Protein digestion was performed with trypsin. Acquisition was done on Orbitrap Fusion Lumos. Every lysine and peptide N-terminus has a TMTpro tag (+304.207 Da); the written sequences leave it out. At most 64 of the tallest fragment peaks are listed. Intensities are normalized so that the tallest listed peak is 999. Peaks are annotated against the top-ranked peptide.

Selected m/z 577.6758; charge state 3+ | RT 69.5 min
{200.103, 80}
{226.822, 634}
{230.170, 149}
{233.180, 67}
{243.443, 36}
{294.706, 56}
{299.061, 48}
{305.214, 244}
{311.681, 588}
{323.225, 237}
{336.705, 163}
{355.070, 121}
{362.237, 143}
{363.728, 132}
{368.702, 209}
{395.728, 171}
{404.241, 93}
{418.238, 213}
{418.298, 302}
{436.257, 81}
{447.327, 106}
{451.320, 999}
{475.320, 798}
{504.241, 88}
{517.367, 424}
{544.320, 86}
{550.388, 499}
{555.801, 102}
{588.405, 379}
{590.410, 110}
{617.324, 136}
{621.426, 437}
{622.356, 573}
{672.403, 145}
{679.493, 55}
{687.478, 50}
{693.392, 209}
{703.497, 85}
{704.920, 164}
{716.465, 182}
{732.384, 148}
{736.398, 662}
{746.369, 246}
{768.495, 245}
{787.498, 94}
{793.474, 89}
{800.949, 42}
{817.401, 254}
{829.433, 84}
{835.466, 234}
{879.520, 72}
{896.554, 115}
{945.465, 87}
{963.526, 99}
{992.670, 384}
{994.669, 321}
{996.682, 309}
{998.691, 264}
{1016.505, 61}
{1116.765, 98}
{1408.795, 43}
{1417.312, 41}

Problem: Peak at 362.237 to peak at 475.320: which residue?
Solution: Peak-to-peak difference 113.083; matches leucine or isoleucine (L/I), residue mass 113.084.

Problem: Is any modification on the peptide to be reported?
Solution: Yes, this peptide has oxidation on M3.

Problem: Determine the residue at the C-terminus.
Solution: Lysine (K)

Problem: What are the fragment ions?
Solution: 451.320: y1; 550.388: y2; 621.426: y3; 768.495: y4; 896.554: y5; 362.237: b1; 475.320: b2; 622.356: b3; 736.398: b4; 835.466: b5; 963.526: b6; 879.520: y5-NH3; 672.403: b4-CH4SO; 447.327: a2; 305.214: cleaved tag

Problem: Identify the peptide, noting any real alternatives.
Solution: GLM(ox)NVQFAVK
ID confidence: 99%
Alternatives: none found
Further peaks fit a co-eluting peptide: IVAQAQAEIEAER, 3+, precursor 577.99. Ions: 504.241: y4; 517.367: b2; 588.405: b3; 617.324: y5; 716.465: b4; 746.369: y6; 787.498: b5; 817.401: y7; 945.465: y8; 1016.505: y9